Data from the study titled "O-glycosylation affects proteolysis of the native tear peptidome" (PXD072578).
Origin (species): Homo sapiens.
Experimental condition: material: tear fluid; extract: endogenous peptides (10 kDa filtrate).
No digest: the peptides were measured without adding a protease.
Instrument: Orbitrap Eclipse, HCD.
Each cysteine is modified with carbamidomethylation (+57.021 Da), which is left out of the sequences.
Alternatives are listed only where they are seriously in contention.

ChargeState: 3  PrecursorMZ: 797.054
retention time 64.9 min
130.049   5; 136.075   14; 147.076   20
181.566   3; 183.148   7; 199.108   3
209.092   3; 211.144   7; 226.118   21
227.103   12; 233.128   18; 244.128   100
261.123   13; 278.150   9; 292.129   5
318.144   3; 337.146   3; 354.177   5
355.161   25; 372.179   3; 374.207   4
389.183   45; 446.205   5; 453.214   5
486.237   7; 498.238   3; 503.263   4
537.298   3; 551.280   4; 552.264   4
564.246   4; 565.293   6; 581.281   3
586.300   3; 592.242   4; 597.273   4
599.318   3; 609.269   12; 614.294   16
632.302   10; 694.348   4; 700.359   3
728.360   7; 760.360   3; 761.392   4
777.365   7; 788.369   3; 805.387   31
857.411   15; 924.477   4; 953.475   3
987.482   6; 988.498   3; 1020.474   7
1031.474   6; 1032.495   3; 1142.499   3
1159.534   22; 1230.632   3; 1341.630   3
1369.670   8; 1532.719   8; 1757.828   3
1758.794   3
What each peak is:
147.076 → y1
244.128 → y2
632.302 → y5
760.360 → y6
857.411 → y7
1020.474 → y8
318.144 → b3
609.269 → b5
805.387 → b7
1031.474 → b9
1159.534 → b10
1369.670 → b12
1532.719 → b13
1757.828 → b15
130.049 → y1-NH3
226.118 → y2-H2O
227.103 → y2-NH3
354.177 → y3-H2O
355.161 → y3-NH3
1341.630 → y11-NH3
592.242 → b5-NH3
1142.499 → b10-NH3
183.148 → internal PL-CO
211.144 → internal PL
233.128 → internal PY-CO
261.123 → internal PY
292.129 → internal YQ
374.207 → internal PLY
389.183 → internal PYQ
446.205 → internal GPYQ
551.280 → internal PVPEQ
565.293 → internal PEQPL
599.318 → internal PLYPQ
614.294 → internal PQPYQ
728.360 → internal PEQPLY
136.075 → imm Y
Peptide: YGPYQPVPEQPLYPQPYQPQ (prob. 98%)
Modified residues: none | Matched intensity: 82% | Protein match: Statherin (STATH, P02808) | Measured neutral mass: 2388.140 Da | Order taken from the database: Y1-P3, Y4-Q5, P6-V7, P8-E9, P11-L12, P16-Q18